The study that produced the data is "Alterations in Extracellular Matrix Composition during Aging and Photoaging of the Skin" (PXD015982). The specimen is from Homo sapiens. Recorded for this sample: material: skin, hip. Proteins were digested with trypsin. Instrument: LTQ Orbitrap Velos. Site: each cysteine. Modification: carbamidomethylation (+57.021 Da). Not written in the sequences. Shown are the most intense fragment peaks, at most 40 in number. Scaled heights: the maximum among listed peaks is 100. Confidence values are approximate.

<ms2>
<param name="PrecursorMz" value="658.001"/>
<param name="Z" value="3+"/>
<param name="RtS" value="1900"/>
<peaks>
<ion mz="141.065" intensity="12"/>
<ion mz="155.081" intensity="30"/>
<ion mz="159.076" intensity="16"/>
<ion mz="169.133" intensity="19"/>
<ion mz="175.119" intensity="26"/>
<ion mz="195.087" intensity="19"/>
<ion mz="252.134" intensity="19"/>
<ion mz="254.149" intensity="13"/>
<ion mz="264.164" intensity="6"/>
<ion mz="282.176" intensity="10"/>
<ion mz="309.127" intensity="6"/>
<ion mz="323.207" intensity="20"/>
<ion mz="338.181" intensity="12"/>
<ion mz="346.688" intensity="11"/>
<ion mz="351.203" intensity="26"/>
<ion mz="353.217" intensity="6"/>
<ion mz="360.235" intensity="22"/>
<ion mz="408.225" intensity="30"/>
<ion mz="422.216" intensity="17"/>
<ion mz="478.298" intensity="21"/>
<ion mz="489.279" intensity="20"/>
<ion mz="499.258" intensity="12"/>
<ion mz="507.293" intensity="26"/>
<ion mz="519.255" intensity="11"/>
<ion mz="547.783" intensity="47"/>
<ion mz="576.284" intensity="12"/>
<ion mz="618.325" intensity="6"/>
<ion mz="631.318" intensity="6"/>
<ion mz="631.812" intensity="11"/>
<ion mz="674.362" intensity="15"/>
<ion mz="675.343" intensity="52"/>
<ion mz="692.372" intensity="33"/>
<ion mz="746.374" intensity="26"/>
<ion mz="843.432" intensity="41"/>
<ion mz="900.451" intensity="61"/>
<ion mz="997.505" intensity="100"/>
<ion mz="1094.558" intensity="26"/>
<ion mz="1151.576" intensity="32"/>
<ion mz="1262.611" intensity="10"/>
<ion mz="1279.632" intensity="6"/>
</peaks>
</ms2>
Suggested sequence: GEPGPVGVQGPPGPAGEEGKR (firm)
Formula: C84H134N26O29 | Explained intensity: 80% | Backbone bonds with an ion: 12 of 20 | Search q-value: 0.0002 | From protein: Collagen alpha-1(I) chain (COL1A1, P02452) | Position in protein: 449-469 | Taxon: Homo sapiens | Precursor neutral mass: 1970.981 Da | Order not fixed by the main ion series: G1-V8, G19-K20
Peak labels: 155.081 (internal PG), 159.076 (a2), 175.119 (y1), 252.134 (internal PGP), 254.149 (internal GPV), 351.203 (internal PGPV), 353.217 (internal PVGV), 360.235 (y3), 408.225 (internal PGPVG), 422.216 (y8 2+), 489.279 (y4), 499.258 (y10 2+), 507.293 (internal PGPVGV), 519.255 (b6-H2O), 547.783 (y11 2+), 576.284 (y12 2+), 618.325 (y5), 631.318 (y13-H2O 2+), 631.812 (y13-NH3 2+), 675.343 (y6), 746.374 (y7), 843.432 (y8), 900.451 (y9), 997.505 (y10), 1094.558 (y11), 1151.576 (y12), 1262.611 (y13-NH3), 1279.632 (y13)